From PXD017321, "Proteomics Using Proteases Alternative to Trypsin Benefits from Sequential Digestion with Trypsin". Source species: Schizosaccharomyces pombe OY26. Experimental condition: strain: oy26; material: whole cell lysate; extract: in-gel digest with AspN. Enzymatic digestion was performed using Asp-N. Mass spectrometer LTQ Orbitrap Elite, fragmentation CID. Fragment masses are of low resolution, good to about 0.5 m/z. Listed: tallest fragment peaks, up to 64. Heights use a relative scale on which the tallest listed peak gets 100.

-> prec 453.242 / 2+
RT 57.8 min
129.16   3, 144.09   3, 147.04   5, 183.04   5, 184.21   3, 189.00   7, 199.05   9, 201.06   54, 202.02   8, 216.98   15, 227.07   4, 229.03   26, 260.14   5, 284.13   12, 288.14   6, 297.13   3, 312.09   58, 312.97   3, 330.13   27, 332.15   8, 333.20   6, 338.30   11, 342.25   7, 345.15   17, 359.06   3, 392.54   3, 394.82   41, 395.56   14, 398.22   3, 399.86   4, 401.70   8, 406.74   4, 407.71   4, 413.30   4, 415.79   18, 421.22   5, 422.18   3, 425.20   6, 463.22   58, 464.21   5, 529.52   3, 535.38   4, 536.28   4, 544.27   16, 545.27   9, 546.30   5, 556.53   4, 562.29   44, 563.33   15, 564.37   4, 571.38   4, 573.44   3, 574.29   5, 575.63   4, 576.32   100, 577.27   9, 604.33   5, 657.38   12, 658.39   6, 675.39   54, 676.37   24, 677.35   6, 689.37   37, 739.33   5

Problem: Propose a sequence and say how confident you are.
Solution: DTIIMKGAG
Estimated probability: 99%

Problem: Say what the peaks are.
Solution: y6 (576.32), y5 (463.22), b3-H2O (312.09), y7 (689.37), b3 (330.13), b8^2 (415.79), y7^2 (345.15), b2 (216.98), y6 iso1 (577.27), b2-H2O (199.05), y4 (332.15), a2 (189.00), b4-H2O (425.20), y2 (147.04), y5 iso1 (464.21), b5 (574.29)

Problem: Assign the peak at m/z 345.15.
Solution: The signal at m/z 345.15 is annotated y7^2: the last 7 residues (IIMKGAG), charge 2+.